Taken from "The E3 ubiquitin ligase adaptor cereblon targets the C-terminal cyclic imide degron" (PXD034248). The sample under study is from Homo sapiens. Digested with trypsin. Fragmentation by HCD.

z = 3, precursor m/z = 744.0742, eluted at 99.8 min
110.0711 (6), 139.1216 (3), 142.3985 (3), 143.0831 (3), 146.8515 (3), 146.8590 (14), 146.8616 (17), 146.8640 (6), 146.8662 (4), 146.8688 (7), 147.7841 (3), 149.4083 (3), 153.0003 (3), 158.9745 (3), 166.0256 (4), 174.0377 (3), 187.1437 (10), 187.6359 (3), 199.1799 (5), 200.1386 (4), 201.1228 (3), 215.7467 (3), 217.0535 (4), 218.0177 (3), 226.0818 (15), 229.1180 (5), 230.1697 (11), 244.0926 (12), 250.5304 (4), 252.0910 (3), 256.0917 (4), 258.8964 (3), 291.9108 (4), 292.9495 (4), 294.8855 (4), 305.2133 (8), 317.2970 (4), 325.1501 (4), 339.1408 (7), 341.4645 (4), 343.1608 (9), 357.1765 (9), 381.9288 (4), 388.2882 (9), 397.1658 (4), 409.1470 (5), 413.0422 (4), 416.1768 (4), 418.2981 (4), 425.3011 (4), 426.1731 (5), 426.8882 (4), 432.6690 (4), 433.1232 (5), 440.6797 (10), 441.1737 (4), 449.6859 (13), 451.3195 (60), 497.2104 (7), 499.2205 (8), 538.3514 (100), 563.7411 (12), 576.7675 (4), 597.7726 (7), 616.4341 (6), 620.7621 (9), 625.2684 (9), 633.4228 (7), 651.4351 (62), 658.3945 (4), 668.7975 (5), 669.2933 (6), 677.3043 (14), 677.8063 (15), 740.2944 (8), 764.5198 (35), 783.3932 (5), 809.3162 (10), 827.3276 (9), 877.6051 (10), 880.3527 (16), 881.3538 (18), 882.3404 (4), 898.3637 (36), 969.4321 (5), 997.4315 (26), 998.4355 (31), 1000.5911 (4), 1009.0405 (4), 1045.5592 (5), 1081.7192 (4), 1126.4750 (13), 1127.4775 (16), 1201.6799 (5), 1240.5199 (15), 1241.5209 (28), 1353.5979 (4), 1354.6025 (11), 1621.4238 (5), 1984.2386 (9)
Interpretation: SNHSAQDSAVENLLLLSK[TMTpro]
Confidence: 0.99
Modifications: a TMTpro tag on K18
Calculated monoisotopic mass: 2229.1926 Da
Matched intensity: 67%
Backbone bonds with an ion: 15 of 17
From protein: DNA-binding protein Ikaros (IKZF1, Q13422)
Location: 361-378
Protein's organism: Homo sapiens
Observed mass: 2229.201 Da
Matched peaks:
y2: 538.35
y3: 651.44
y1: 451.32
b9: 898.36
y4: 764.52
b10 13C: 998.44
b10: 997.43
b9-H2O 13C: 881.35
b11 13C: 1127.48
b9-H2O: 880.35
b13++ 13C: 677.81
b12: 1240.52
b13++: 677.30
b11: 1126.48
b9++: 449.69
internal QD: 244.09
b11++: 563.74
y5: 877.61
b8-H2O: 809.32
b9-H2O++: 440.68
b6: 625.27
b8: 827.33
b12++: 620.76
internal VEN: 343.16
internal ENL: 357.18
b7: 740.29
b10++: 499.22
whole tag: 305.21
b5: 497.21
y3-H2O: 633.42
b3: 339.14
imm H: 110.07
b13-NH3++ 13C: 669.29
internal VE: 229.12
b13-NH3++: 668.80
b4: 426.17
b4-NH3: 409.15
a10: 969.43
internal VEN-H2O: 325.15
b13: 1353.60
b9-NH3++: 441.17
internal LS: 201.12